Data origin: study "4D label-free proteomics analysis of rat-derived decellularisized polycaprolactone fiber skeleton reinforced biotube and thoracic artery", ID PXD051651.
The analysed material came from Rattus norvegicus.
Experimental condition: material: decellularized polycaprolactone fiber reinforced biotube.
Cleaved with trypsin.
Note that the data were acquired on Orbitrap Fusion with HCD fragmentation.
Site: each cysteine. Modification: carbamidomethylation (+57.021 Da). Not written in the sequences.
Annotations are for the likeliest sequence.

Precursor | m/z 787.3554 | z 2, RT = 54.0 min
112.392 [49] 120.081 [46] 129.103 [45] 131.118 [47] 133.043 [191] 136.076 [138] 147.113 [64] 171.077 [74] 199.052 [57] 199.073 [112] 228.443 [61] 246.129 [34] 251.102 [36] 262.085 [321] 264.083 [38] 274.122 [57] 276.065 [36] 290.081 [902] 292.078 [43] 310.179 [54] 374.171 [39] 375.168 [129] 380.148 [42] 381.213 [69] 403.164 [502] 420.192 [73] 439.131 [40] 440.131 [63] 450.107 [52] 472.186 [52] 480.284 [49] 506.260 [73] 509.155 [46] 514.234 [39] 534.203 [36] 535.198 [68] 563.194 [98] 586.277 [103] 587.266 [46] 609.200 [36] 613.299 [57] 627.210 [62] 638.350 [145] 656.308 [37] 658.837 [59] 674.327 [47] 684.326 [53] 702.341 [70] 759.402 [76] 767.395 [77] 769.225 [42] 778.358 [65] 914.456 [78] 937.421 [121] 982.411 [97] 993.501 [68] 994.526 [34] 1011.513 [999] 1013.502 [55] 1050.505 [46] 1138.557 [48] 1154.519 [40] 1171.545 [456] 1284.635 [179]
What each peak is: 1011.513 [y9], 290.081 [b2], 403.164 [b3], 1171.545 [y10], 262.085 [a2], 133.043 [a1], 1284.635 [y11], 638.350 [y6], 136.076 [imm Y], 375.168 [a3], 586.277 [y10^2+], 563.194 [b4], 914.456 [y8], 767.395 [y7], 506.260 [y9^2+], 381.213 [y3], 535.198 [a4], 993.501 [y9-18], 147.113 [y1], 274.122 [internal IC], 310.179 [y2], 480.284 [y4], 120.081 [imm F], 129.103 [y1-18], 1154.519 [y10-17], 374.171 [internal PFE], 534.203 [internal CPFE], 246.129 [internal IC-28]
Possible sequences: {"CEICPFEGTVAYK": "99%"}
Modified residues: only the fixed ones
Chemical formula: C69H104N16O22S2
Calculated mass: 1572.6953 Da
Precursor mass error: +0.6 ppm
Matched intensity: 72%
Bond coverage: 10 of 12
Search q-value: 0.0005